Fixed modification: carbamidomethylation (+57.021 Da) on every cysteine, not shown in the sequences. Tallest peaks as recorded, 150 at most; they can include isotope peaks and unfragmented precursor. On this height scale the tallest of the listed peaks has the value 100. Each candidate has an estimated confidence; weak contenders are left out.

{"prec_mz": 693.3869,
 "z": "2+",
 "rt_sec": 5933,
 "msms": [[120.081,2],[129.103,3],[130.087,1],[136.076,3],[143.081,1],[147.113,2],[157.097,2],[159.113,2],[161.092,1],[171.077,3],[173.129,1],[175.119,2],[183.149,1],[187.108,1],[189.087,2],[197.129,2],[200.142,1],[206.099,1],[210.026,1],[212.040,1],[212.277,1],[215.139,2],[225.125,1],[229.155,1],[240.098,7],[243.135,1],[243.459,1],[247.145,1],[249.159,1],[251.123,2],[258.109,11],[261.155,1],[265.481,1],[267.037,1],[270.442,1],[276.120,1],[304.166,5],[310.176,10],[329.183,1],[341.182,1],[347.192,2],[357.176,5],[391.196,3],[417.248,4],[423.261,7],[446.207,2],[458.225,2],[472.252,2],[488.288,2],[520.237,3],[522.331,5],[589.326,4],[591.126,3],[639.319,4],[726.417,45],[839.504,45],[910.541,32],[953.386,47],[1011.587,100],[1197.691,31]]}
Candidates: {"STSVTALGFVLYK": "99%"}
Formula: C65H104N14O19
Error: -0.7 ppm
Matched intensity: 75%
Bond coverage: 10 of 12
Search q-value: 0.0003
Protein: Amine oxidase [flavin-containing] A (MAOA, P21397)
Location: 508-520
Taxon: Homo sapiens
Cleavage: one end was not made by the enzyme
Order not shown by the fragments: S1-T2, G8-F9
Peak labels: y9 = 1011.587, y7 = 839.504, y6 = 726.417, y8 = 910.541, y11 = 1197.691, b3-H2O = 258.109, y2 = 310.176, y3 = 423.261, y4 = 522.331, GFV internal = 304.166, b4-H2O = 357.176, LGFV internal = 417.248, imm Y = 136.076, y1-H2O = 129.103, b2-H2O = 171.077, b5-H2O = 458.225, b2 = 189.087, y1 = 147.113, SV-CO internal = 159.113, imm F = 120.081, b3 = 276.120, SV internal = 187.108, a2 = 161.092, FV internal = 247.145, y1-NH3 = 130.087

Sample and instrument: Source organism: Homo sapiens. Proteolysis: trypsin. Which instrument? Q Exactive.